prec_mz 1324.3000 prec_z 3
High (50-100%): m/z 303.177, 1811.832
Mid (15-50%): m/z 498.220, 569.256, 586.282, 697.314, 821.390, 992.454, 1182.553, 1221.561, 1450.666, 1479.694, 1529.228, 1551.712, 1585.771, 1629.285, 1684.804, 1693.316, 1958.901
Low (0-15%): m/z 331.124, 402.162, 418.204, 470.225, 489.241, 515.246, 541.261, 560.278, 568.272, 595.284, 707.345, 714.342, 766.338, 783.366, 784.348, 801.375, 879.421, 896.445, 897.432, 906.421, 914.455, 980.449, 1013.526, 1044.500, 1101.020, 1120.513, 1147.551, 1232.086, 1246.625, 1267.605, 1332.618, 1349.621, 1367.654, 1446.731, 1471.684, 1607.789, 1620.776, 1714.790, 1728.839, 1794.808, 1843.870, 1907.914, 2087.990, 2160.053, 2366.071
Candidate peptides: {"ALTDNAQSLVN[Ammonia-loss]GAAQAVYNKFPYTTQTQGNNFAADQR": "weak, 60%", "ALTDNAQSLVNGAAQ[Ammonia-loss]AVYNKFPYTTQTQGNNFAADQR": "very weak, 10%"}
The doubt is over which residue is modified.
Neutral mass: 3969.878 Da
What each peak is, taking the likeliest candidate: y2 (303.177); y16 (1811.832); y30^2 (1629.285); y28^2 (1529.228); y27^2 (1479.694); b6 (586.282); b6-17 (569.256); y9 (992.454); y7 (821.390); y20^2 (1182.553); y17 (1958.901); b5-17 (498.220); y31^2 (1693.316); y29^2 (1585.771); y11 (1221.561); y31-17^2 (1684.804); y13 (1450.666); y14 (1551.712); b7-17 (697.314); y5 (560.278); TDNA internal (402.162); y30-17^2 (1620.776); y4 (489.241); y12 (1349.621); y16^2 (906.421); b6-18 (568.272); b5 (515.246); y16-17 (1794.808); y32^2 (1728.839); y10 (1120.513); y3 (418.204); b8-17 (784.348); y21^2 (1232.086); y6 (707.345); b9-17 (897.432); TDN internal (331.124); b8 (801.375); b7 (714.342); y22^2 (1267.605); b9-18 (896.445); b9 (914.455); y19^2 (1101.020); b10 (1013.526); b21 (2160.053); y15 (1714.790); b8-18 (783.366); b17 (1607.789)

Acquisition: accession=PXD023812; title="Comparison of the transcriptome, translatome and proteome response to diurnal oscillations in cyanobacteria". The sample analysed here came from Synechocystis sp. PCC 6803 substr. GT-I. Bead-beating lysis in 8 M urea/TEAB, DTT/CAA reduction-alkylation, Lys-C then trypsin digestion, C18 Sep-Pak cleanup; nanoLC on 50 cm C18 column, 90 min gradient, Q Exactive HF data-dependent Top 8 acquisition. The sample: strain: PCC 6803 substrain GT-I; material: cells; medium: BG-11; setting: turbidostat photobioreactor, artificial day-night light regime, 7% CO2. Protease: trypsin. MS instrument: Q Exactive HF | fragmentation: HCD.